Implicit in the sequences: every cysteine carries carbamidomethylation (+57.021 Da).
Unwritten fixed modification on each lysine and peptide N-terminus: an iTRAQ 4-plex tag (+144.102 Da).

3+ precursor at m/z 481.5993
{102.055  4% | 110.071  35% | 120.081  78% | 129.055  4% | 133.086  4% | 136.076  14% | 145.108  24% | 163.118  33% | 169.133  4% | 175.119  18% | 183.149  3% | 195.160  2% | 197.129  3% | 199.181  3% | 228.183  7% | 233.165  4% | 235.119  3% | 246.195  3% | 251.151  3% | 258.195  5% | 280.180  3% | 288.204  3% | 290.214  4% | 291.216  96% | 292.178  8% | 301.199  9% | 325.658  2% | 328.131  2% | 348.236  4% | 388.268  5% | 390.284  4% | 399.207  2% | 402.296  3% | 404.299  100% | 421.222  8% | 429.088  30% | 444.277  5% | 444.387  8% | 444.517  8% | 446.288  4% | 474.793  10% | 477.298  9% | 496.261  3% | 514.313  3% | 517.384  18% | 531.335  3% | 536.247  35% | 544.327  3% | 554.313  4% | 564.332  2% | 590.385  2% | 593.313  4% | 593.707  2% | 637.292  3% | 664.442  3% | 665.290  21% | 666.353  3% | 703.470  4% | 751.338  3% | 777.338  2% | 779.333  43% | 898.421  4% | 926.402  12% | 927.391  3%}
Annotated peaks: 291.216: y1 +K, 404.299: y2 +L, 517.384: y3 +I, 292.178: b1 +F, 421.222: b2 +E, 536.247: b3 +D, 665.290: b4 +E, 779.333: b5 +N, 926.402: b6 +F, 637.292: a4, 751.338: a5, 102.055: imm E, 120.081: imm F, 145.108: tag ion
Interpretation: FEDENFILK
ID confidence: high
Could also be: none found
PTMs: only the fixed ones | Monoisotopic mass: 1441.7697 Da | Mass error: +4.4 ppm | Explained intensity: 60% | Bonds covered: 8 of 8 | Protein: Peptidyl-prolyl cis-trans isomerase A (PPIA, P62937) | Location: 83-91 | Precursor neutral mass: 1441.776 Da | Order not fixed by the main ion series: none

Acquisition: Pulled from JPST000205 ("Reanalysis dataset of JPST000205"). Taxon: Homo sapiens. Quantitative proteomics comparing a metastatic clone of the colorectal cancer cell line HCT116 with its non-metastatic parent clone. Samples were iTRAQ 4-plex labelled (metastatic: 116/117. The sample: strain: HCT116; material: cells; health: colorectal cancer; itraq mix: metastatic clone (116, 117) vs non-metastatic parent clone (114, 115). Digestion protease: trypsin. Instrument | LTQ Orbitrap Velos.